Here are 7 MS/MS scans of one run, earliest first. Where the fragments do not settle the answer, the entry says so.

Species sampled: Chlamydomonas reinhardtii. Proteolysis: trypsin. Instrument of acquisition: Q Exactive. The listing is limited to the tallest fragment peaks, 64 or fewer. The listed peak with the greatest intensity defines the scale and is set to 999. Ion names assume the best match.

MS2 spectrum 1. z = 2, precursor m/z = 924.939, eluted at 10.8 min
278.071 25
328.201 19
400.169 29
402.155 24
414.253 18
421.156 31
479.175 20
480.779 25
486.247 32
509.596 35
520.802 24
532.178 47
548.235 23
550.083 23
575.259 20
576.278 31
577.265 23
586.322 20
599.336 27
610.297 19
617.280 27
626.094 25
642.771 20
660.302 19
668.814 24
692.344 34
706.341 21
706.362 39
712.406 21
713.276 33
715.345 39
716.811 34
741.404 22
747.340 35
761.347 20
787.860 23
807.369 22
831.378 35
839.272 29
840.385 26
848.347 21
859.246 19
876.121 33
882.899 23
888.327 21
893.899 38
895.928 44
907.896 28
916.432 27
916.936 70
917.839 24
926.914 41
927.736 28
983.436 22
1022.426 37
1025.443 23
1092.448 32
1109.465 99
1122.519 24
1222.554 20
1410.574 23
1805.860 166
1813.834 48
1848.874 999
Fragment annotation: 1022.426 y10, 1109.465 y11 +S, 1222.554 y12 +L, 668.814 y13²⁺ +N, 761.347 y15²⁺ +QG, 328.201 b3 +LGR(cit), 787.860 b16²⁺, 1092.448 y11-NH3, 660.302 y13-NH3²⁺, 831.378 y16-NH3²⁺, 610.297 b6-NH3, 916.432 prec-NH3²⁺, 1848.874 prec
Candidate: LGR(cit)QGNLSSSGN(deam)QEGSQK
Confidence in the match: outside chance
Other possibilities: LGR(cit)QGNLSSSGNQ(deam)EGSQK, outside chance; LGR(cit)QGNLSSSGNQEGSQ(deam)K, outside chance

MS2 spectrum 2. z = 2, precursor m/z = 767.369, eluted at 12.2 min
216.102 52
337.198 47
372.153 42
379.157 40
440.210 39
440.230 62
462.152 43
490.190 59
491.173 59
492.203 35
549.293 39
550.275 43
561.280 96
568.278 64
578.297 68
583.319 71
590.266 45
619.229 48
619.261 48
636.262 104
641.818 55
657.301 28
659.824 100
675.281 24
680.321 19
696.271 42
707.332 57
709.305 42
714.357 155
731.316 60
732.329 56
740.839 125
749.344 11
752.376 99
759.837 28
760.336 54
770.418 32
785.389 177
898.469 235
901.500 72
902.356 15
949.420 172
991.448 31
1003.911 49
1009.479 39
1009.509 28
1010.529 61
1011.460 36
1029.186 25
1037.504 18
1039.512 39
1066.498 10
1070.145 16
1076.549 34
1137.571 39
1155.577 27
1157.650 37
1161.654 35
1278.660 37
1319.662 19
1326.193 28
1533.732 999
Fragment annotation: 714.357 y5, 785.389 y6 +A, 898.469 y7 +L, 636.262 b5, 749.344 b6 +L, 680.321 b11²⁺, 619.229 b5-NH3, 732.329 b6-NH3, 1533.732 prec
Candidate: SC(cam)RTMLAR(cit)HNMR
Confidence in the match: outside chance
Other possibilities: SC(cam)RTMLARHN(deam)MR, outside chance

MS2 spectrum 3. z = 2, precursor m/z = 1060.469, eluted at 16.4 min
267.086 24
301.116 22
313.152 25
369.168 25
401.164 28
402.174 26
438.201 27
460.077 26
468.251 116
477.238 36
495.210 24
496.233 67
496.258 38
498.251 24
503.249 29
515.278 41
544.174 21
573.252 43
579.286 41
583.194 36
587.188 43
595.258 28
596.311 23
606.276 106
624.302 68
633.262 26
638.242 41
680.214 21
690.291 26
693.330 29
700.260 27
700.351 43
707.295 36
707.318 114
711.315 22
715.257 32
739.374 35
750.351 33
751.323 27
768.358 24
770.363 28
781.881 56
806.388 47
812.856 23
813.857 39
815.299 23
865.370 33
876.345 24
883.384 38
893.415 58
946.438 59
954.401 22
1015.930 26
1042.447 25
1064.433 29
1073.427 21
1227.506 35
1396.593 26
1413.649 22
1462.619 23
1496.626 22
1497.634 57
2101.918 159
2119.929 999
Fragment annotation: -
Candidate: no confident match

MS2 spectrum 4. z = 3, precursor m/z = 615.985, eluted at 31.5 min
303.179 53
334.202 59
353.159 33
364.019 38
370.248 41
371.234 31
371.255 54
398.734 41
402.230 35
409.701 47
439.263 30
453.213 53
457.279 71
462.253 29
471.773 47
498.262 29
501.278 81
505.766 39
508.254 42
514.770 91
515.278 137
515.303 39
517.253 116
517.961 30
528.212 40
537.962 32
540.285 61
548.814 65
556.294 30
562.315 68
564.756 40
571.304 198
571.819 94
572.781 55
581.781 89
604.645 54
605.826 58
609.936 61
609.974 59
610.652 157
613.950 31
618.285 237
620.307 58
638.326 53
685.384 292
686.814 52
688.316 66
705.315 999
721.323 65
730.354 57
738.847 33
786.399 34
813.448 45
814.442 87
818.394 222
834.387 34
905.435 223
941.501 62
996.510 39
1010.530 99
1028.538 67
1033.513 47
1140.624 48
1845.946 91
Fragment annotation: 303.179 y2 +QR, 618.285 y5 +DAE, 705.315 y6 +S, 353.159 y6²⁺, 818.394 y7 +I, 409.701 y7²⁺, 905.435 y8 +S, 453.213 y8²⁺, 517.253 y9²⁺ +Q, 738.847 y13²⁺, 370.248 b3 +KQI, 457.279 b4 +S, 685.384 b6 +N(deam)L, 813.448 b7 +Q, 941.501 b8 +Q, 1028.538 b9 +S, 514.770 b9²⁺, 571.304 b10²⁺ +I, 686.814 y12-NH3²⁺, 786.399 y14-H2O²⁺, 439.263 b4-H2O, 462.253 b8-H2O²⁺, 1010.530 b9-H2O, 505.766 b9-H2O²⁺, 562.315 b10-H2O²⁺, 605.826 b11-H2O²⁺, 609.974 prec-H2O³⁺
Candidate: KQISN(deam)LQQSISDAEQR
Confidence in the match: probable
Modifications: deamidation on N5
Protein's organism: Homo sapiens

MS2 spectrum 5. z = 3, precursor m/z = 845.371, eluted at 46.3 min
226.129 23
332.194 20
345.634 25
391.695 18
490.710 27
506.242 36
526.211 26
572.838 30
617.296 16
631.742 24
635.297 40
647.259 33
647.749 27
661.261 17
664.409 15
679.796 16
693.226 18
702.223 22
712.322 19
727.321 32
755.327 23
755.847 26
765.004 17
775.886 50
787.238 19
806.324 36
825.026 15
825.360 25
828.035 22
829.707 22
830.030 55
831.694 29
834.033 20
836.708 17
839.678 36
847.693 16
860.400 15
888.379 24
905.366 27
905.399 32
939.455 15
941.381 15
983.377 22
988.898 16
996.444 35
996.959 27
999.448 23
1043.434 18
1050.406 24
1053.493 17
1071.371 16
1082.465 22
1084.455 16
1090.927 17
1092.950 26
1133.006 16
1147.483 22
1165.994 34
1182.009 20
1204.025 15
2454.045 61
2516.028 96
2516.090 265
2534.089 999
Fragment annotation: 332.194 y4, 635.297 y7 +ESS, 391.695 y8²⁺ +F, 1050.406 y10 +E(al)D, 1165.994 b21²⁺, 617.296 y7-H2O, 755.327 b6-H2O, 941.381 b16-H2O²⁺, 1092.950 b19-H2O²⁺, 839.678 prec-NH3³⁺
Candidate: EIETYHNLLEGGQEDFESSGAGK and an aluminium ion in place of three protons (+23.958 Da), position not fixed by the fragments
Confidence in the match: uncertain

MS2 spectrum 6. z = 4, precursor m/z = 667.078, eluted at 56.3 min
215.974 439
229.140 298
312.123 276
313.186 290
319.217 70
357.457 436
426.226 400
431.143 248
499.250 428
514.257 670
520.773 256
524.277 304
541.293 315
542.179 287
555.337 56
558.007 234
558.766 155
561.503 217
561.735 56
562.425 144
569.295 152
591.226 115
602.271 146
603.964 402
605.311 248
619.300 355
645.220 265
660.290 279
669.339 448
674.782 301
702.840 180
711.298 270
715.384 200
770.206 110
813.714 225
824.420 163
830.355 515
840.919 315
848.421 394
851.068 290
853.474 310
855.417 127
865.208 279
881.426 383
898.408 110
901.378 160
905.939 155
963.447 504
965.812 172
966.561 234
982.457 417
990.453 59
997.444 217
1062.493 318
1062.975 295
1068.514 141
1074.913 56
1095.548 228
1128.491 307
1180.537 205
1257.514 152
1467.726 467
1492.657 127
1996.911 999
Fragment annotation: 982.457 y7, 1095.548 y8 +I, 1467.726 y11 +EN(deam)K, 848.421 y13²⁺ +DL, 603.964 y14³⁺ +N, 1062.493 y17²⁺ +EAN, 541.293 b5, 855.417 b8 +EAN, 905.939 b16²⁺, 963.447 b17²⁺ +D, 524.277 b5-NH3, 1180.537 b11-NH3, 313.186 int QAL
Candidate: VQALEEANNDLEN(deam)KIQDWYDKK isolated at M+1
Confidence in the match: outside chance
Other possibilities: VQALEEANN(deam)DLENKIQDWYDKK isolated at M+1, outside chance

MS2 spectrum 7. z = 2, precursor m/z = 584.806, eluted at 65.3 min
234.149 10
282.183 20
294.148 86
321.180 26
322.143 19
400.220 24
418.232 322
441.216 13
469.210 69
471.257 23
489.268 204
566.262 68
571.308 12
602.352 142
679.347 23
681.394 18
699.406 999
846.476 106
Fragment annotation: -
Candidate: no reliable match